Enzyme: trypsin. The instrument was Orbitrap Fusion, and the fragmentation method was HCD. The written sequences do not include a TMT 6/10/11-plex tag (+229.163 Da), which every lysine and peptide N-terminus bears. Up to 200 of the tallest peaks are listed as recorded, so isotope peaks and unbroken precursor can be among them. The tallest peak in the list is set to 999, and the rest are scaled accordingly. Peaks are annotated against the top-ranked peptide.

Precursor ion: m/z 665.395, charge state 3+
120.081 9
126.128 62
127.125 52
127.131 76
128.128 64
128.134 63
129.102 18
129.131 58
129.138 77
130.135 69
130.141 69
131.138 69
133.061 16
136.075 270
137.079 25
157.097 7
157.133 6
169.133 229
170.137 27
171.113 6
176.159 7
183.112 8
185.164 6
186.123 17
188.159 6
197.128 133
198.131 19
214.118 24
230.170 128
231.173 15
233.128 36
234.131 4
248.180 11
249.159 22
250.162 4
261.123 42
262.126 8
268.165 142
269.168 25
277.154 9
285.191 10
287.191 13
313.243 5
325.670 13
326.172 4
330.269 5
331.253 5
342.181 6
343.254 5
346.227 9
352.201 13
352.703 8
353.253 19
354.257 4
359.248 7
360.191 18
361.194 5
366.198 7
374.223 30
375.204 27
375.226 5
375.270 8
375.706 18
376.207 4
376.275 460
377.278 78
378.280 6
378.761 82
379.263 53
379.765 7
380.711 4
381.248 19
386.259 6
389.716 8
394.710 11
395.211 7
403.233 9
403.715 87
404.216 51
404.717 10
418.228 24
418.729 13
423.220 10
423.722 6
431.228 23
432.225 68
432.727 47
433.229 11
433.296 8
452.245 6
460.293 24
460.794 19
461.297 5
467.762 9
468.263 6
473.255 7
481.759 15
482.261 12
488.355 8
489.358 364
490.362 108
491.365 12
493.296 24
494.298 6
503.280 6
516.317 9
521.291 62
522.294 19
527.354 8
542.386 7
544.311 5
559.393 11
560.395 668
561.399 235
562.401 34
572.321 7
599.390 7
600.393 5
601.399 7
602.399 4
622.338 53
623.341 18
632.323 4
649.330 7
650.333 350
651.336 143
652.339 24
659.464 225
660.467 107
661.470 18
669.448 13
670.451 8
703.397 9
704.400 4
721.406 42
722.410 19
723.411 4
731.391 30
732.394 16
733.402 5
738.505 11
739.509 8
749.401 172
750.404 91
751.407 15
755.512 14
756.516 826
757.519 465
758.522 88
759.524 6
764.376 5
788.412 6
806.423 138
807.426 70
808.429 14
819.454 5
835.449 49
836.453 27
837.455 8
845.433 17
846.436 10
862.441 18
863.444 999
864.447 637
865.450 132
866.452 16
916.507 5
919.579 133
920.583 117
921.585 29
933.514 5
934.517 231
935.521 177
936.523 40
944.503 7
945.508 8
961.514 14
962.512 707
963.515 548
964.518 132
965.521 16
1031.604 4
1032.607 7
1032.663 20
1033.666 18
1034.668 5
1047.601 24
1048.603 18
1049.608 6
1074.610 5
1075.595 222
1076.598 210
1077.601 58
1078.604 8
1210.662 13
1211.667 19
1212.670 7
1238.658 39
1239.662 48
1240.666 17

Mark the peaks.
120.081 → imm F
126.128 → reporter ion
127.125 → reporter ion
127.131 → reporter ion
128.128 → reporter ion
128.134 → reporter ion
129.102 → VG-CO internal
129.131 → reporter ion
129.138 → reporter ion
130.135 → reporter ion
130.141 → reporter ion
131.138 → reporter ion
136.075 → imm Y
137.079 → imm Y iso1
157.097 → VG internal
169.133 → PV-CO internal
170.137 → PV-CO internal iso1
171.113 → VA internal
197.128 → PV internal
198.131 → PV internal iso1
214.118 → VGG internal
230.170 → whole tag
231.173 → whole tag iso1
233.128 → YP-CO internal
234.131 → YP-CO internal iso1
249.159 → IY-CO internal
250.162 → IY-CO internal iso1
261.123 → YP internal
262.126 → YP internal iso1
268.165 → PVA internal
269.168 → PVA internal iso1
277.154 → IY internal
287.191 → b1
346.227 → a2
359.248 → y1-NH3
360.191 → YPV internal
361.194 → YPV internal iso1
374.223 → b2
375.226 → b2 iso1
376.275 → y1
377.278 → y1 iso1
378.280 → y1 iso2
378.761 → y5 2+
379.263 → y5 2+ iso1
379.765 → y5 2+ iso2
381.248 → PVAI internal
431.228 → YPVA internal
460.293 → y6 2+
460.794 → y6 2+ iso1
461.297 → y6 2+ iso2
489.358 → y2
490.362 → y2 iso1
491.365 → y2 iso2
493.296 → a3
494.298 → a3 iso1
503.280 → b3-H2O
521.291 → b3
522.294 → b3 iso1
542.386 → y3-H2O
560.395 → y3
561.399 → y3 iso1
562.401 → y3 iso2
622.338 → a4
623.341 → a4 iso1
632.323 → b4-H2O
650.333 → b4
651.336 → b4 iso1
652.339 → b4 iso2
659.464 → y4
660.467 → y4 iso1
661.470 → y4 iso2
721.406 → a5
722.410 → a5 iso1
723.411 → a5 iso2
731.391 → b5-H2O
732.394 → b5-H2O iso1
733.402 → b5-H2O iso2
749.401 → b5
750.404 → b5 iso1
751.407 → b5 iso2
756.516 → y5
757.519 → y5 iso1
758.522 → y5 iso2
759.524 → y5 iso3
788.412 → b6-H2O
806.423 → b6
807.426 → b6 iso1
808.429 → b6 iso2
835.449 → a7
836.453 → a7 iso1
837.455 → a7 iso2
845.433 → b7-H2O
846.436 → b7-H2O iso1
863.444 → b7
864.447 → b7 iso1
865.450 → b7 iso2
866.452 → b7 iso3
919.579 → y6
920.583 → y6 iso1
921.585 → y6 iso2
934.517 → a8
935.521 → a8 iso1
936.523 → a8 iso2
944.503 → b8-H2O
945.508 → b8-H2O iso1
962.512 → b8
963.515 → b8 iso1
964.518 → b8 iso2
965.521 → b8 iso3
1032.663 → y7
1033.666 → y7 iso1
1034.668 → y7 iso2
1047.601 → a9
1048.603 → a9 iso1
1049.608 → a9 iso2
1075.595 → b9
1076.598 → b9 iso1
1077.601 → b9 iso2
1078.604 → b9 iso3
1210.662 → a10
1238.658 → b10
1239.662 → b10 iso1
1240.666 → b10 iso2

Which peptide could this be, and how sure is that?
GSFEVGGVIYPVAIK
Chance of being right: 99%

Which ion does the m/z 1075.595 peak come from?
Identity of m/z 1075.595: b9 - the first 9 residues (GSFEVGGVI), charge 1+.

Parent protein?
Glycerol-3-phosphate acyltransferase 4, isoform D (Gpat4, A0A0B4LGJ9), residues 423 to 437; it is shared, with other genes numbering 1.